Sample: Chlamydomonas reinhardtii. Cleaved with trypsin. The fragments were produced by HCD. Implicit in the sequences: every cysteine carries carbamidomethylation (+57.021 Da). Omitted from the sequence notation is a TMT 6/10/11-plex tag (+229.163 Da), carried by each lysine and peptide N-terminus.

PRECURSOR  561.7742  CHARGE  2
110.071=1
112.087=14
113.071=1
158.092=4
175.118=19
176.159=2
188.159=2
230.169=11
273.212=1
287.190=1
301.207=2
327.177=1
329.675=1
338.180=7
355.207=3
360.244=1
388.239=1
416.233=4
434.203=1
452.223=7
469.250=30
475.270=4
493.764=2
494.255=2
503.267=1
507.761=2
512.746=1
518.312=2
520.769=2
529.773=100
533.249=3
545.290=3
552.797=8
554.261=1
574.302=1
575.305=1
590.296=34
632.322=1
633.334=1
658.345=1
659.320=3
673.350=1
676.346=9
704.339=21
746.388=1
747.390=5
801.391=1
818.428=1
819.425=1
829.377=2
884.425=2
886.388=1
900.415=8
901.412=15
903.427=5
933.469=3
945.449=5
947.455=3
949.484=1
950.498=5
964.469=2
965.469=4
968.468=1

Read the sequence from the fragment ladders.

The uncharged mass of the precursor at m/z 561.7742 (2+) is 1121.534 Da.

Reading the b ions from the N-terminus, with a proton (1.007) as the start:
b1 287.190: +286.183 = G with the terminal +229.16
b2 388.239: +101.049 = T
b3 475.270: +87.031 = S
b4 590.296: +115.026 = D
b5 704.339: +114.043 = N
b6 801.391: +97.052 = P
Last b ion to MH+ minus water: 303.14 = possibly M(+15.99) + R (order not shown)

What the steps support is GTSDNP[gap 303.14]; they leave the rest open.

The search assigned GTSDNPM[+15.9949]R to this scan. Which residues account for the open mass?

M[+15.9949]R accounts for the 303.14 gap (calc. 303.137).
Whole peptide: calculated 1121.534 Da, measured 1121.534.

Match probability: 99%
Peak assignments:
ion	m/z
R-NH3 immonium	112.087
y1-NH3	158.092
y1	175.118
whole tag	230.169
b1	287.190
y3-CH4SO	355.207
a2	360.244
b2	388.239
y4-CH4SO	469.250
b3	475.270
p-CH4SO 2+	529.773
y4	533.249
b4	590.296
a5	676.346
b5	704.339
b6	801.391
b7-CH4SO	884.425